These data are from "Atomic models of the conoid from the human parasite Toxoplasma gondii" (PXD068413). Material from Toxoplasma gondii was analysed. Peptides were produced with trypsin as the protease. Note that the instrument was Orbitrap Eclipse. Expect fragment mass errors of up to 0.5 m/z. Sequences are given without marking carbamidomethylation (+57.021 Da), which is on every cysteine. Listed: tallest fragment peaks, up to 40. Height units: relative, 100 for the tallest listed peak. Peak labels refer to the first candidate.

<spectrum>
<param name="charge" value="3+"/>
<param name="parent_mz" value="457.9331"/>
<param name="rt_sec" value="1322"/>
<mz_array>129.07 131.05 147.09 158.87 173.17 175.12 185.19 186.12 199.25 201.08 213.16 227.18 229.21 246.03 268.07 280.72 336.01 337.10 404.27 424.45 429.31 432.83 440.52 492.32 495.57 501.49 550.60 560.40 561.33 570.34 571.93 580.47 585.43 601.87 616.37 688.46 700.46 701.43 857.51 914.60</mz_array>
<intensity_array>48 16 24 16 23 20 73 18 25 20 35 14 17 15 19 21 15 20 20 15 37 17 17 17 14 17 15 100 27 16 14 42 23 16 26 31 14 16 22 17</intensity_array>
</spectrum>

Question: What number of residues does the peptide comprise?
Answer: Its length is 14 residues.

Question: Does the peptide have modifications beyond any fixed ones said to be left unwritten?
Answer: None to report.

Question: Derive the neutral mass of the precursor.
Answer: That works out to 1370.777 Da: (m/z − 1.00728) × 3.

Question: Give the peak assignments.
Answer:
129.07,y1-H2O
147.09,y1
185.19,a2
213.16,b2
280.72,y5^2 or y8-H2O^3
429.31,y8^2
492.32,y10-H2O^2
501.49,y10^2
560.40,y5
561.33,y5+i
580.47,y12^2
857.51,y8
914.60,y9

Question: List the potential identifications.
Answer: LVASSGPSLPSTKK
Confidence in the match: high, 99%

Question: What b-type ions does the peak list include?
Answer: b2.

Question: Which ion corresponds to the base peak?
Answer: m/z 560.40, ion y5, the last 5 residues (PSTKK), charge 1+.